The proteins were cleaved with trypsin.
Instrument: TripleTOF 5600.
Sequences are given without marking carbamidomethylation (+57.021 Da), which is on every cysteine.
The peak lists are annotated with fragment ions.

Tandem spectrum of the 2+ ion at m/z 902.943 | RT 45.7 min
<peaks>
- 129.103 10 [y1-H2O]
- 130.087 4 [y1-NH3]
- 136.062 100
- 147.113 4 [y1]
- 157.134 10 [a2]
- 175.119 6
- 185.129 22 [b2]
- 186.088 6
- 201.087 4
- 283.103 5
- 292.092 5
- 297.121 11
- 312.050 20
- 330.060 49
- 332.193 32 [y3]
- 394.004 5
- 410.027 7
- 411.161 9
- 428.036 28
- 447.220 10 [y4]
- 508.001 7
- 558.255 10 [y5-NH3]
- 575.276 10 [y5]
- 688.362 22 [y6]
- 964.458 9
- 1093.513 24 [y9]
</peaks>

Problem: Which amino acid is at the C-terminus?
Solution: That is lysine (K).

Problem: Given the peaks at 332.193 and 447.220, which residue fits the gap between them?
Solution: Taking the difference yields 115.027, in agreement with aspartate (D), residue mass 115.027.

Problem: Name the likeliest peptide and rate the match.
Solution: {"LAEGQNVEFEIQDGQK": "99%"}

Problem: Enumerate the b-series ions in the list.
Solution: b2.